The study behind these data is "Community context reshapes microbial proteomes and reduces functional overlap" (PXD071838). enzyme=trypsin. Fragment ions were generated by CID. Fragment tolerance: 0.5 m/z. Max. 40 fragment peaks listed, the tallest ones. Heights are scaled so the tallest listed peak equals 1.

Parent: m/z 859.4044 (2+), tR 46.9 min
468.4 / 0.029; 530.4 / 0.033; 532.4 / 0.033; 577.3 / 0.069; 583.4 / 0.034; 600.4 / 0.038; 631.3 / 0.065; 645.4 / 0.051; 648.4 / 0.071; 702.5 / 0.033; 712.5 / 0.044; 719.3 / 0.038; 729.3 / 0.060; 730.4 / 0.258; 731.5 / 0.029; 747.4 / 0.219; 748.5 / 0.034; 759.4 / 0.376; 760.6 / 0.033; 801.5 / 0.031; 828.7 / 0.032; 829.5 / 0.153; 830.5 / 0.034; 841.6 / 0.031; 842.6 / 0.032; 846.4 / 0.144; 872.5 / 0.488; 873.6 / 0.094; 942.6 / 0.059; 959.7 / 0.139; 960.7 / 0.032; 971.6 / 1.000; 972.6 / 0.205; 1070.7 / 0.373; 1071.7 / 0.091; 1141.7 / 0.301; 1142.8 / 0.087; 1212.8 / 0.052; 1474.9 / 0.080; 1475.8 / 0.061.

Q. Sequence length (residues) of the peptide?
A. Its length is 16 residues.

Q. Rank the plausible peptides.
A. FDENAAVVINDDGNPK (almost certain, 99%)

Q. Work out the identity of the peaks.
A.
y5	530.4
b5	577.3
b6-NH3	631.3
y6	645.4
b6	648.4
b7-NH3	730.4
b7-NH3 isotope	731.5
b7	747.4
b7 isotope	748.5
y7	759.4
y7 isotope	760.6
b8-NH3	829.5
b8-NH3 isotope	830.5
b8	846.4
y8	872.5
y8 isotope	873.6
b9-NH3	942.6
b9	959.7
b9 isotope	960.7
y9	971.6
y9 isotope	972.6
y10	1070.7
y10 isotope	1071.7
y11	1141.7
y11 isotope	1142.8
y12	1212.8
b14	1474.9
b14 isotope	1475.8

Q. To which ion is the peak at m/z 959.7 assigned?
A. The peak at m/z 959.7 comes from b9, that is, the first 9 residues (FDENAAVVI), charge 1+.

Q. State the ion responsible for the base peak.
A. That peak, m/z 971.6, is y9: the last 9 residues (VINDDGNPK), charge 1+.